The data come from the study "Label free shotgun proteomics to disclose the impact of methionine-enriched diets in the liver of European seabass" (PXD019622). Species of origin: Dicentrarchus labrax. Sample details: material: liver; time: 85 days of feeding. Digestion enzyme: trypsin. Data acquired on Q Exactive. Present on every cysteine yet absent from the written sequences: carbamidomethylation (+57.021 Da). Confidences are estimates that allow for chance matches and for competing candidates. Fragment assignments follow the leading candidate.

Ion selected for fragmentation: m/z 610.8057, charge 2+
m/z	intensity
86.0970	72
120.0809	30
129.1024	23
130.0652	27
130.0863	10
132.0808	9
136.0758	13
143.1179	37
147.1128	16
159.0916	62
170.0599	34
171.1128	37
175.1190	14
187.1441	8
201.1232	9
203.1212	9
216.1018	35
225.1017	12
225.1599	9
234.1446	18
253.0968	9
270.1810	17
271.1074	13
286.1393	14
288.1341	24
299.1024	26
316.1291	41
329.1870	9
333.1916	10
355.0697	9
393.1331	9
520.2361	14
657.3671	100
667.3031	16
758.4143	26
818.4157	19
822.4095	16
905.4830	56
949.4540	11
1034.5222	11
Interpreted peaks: 175.1190 y1 +R | 657.3671 y6 | 329.1870 y6 2+ | 758.4143 y7 +T | 905.4830 y8 +F | 1034.5222 y9 +E | 316.1291 b2 +WE | 288.1341 a2 | 201.1232 SL internal | 86.0970 L/I immonium | 120.0809 F immonium | 159.0916 W immonium
What it could be:
  WEFTPGQSLR (confident, 99%)
Chemical formula: C56H81N15O16
Calculated monoisotopic mass: 1219.5986 Da
Precursor mass error: -1.4 ppm
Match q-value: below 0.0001
From protein: H(+)-transporting two-sector ATPase (A0A8C4GHV3)
Species: Dicentrarchus labrax
Measured neutral mass: 1219.597 Da